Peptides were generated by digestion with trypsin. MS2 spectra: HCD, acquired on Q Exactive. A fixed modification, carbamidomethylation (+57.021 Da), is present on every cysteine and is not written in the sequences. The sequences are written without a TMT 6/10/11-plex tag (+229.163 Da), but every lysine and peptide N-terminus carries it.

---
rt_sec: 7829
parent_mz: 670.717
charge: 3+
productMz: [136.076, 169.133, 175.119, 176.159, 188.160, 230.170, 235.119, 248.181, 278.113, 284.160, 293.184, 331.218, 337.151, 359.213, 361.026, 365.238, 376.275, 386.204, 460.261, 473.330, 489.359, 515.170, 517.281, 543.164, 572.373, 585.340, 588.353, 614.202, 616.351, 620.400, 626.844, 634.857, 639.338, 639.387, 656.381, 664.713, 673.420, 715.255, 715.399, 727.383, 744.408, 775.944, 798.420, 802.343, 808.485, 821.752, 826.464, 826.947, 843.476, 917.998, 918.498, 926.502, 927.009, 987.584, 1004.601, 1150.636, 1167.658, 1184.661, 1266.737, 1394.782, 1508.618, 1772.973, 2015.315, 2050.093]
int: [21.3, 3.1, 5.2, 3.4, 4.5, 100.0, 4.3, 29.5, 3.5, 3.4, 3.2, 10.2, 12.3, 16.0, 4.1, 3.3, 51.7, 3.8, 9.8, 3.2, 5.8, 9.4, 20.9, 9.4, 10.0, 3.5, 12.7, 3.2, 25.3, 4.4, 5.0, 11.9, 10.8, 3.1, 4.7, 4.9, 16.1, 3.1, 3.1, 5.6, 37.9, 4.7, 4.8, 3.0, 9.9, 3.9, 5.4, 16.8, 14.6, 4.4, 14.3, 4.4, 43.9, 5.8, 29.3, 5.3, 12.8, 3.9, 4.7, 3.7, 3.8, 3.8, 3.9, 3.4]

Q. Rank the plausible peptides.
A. ETGVQVYNSLTGRK
Reliability: 0.99

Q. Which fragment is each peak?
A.
136.08 Imm-Y
230.17 tag ion
278.11 internal YN
331.22 a1
359.21 b1
376.28 y1
386.20 internal TGVQ
460.26 b2
517.28 b3
572.37 y3-NH3
588.35 a4
616.35 b4
664.71 precursor-H2O+++
673.42 y4-NH3
727.38 b5-NH3
744.41 b5
775.94 y12++
826.46 y13++
843.48 b6
987.58 y7-NH3
1004.60 y7
1150.64 y8-NH3
1167.66 y8
1266.74 y9
1394.78 y10

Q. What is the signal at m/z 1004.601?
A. m/z 1004.601: y7, the last 7 residues (NSLTGRK), charge 1+.

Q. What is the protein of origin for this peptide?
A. Probable cysteine--tRNA ligase, mitochondrial (CARS2, Q9HA77), residues 49 to 62.

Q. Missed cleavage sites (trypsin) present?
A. The peptide has 1, after R13.